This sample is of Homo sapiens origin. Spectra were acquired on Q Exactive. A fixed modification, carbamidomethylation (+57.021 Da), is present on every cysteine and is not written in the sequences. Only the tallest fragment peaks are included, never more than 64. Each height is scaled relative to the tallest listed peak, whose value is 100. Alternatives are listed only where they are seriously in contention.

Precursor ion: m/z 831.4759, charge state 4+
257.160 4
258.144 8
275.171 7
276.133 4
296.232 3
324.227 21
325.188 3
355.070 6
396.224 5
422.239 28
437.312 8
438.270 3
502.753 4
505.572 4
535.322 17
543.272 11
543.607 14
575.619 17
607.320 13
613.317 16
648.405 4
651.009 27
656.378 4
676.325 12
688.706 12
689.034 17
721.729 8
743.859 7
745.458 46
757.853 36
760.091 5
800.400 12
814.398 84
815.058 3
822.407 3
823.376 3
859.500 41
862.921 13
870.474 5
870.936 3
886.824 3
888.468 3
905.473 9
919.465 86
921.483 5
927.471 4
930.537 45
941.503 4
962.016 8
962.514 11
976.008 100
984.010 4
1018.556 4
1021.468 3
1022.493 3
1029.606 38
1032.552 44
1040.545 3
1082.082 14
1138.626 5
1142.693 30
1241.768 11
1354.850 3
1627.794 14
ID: no reliable match
Precursor neutral mass: 3321.874 Da